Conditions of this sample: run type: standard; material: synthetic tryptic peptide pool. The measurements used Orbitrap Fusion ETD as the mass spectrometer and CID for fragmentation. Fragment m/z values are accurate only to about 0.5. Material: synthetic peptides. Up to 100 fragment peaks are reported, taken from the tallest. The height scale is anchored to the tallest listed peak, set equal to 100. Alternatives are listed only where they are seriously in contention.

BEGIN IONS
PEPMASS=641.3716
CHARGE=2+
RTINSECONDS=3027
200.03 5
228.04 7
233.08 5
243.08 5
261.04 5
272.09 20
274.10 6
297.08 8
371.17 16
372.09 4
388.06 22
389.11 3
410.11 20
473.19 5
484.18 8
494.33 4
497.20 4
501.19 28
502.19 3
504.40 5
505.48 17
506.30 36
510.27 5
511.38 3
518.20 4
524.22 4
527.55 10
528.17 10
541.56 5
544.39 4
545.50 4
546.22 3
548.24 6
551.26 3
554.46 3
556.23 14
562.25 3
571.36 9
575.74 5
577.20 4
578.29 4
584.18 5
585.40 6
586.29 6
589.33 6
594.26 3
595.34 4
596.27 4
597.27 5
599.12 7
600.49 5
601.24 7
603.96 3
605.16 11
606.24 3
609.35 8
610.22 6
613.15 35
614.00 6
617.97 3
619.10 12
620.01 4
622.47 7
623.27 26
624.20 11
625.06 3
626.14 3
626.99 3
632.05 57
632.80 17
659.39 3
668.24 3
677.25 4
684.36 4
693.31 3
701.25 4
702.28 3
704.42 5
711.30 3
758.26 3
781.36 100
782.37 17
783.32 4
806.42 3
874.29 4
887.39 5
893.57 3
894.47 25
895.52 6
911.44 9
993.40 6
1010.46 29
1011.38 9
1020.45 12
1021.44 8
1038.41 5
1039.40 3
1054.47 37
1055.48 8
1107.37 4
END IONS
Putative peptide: NLC(cam)LPISLVPR
How sure: very strong
Other candidates: nothing close
Theoretical neutral mass: 1280.7275 Da; Error: +0.9 ppm; Share of listed intensity explained: 45%; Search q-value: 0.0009; Precursor neutral mass: 1280.729 Da
Fragment matches:
y2 272.09
y3 371.17
y5 571.36
y6 684.36
y7 781.36
y8 894.47
y9 1054.47
b2 228.04
b3 388.06
b4 501.19
b6 711.30
b8 911.44
b9 1010.46
b6-18 693.31
a2 200.03
a4 473.19
prec-18^2 632.05
y3 M+1 372.09
b3 M+1 389.11
b4 M+1 502.19
y7 M+1 782.37
y8 M+1 895.52
b9 M+1 1011.38
y9 M+1 1055.48